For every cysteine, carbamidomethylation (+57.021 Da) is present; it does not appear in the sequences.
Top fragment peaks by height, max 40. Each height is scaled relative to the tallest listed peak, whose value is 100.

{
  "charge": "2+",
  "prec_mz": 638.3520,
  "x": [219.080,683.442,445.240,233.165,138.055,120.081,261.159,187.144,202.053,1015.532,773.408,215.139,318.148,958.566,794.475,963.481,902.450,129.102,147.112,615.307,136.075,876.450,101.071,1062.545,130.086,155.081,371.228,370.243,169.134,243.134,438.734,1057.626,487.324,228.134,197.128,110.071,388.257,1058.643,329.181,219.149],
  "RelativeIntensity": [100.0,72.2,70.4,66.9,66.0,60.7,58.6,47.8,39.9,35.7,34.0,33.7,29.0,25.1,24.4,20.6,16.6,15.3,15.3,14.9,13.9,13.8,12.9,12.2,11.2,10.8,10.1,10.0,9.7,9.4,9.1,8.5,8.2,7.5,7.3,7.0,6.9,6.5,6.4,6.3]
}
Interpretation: LFLETNLPSGGK, 99%
Monoisotopic mass: 1274.6871 Da | Error: +1.9 ppm | Explained intensity: 38% | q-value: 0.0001 | From protein: Nucleolar protein 56 (nop56, Q6DRE5) | Protein positions: 78-89 | Observed mass: 1274.689 Da | Residues the ladder does not order: L1-F2, T5-L7, P8-S9
Matched peaks: 120.081 F immonium; 129.102 y1-H2O+; 130.086 y1-NH3+; 147.112 y1+; 233.165 a2+; 261.159 b2+; 329.181 int(TNL); 445.240 y5+; 773.408 y8+; 902.450 y9+; 1015.532 b9+

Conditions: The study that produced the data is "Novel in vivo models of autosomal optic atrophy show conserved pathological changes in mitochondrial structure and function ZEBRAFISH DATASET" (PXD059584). Species sampled: Danio rerio. Experimental condition: material: larval heads. The digest was prepared with trypsin. Measured on Q Exactive. Charge deconvolution was applied to those fragments whose charge was readable.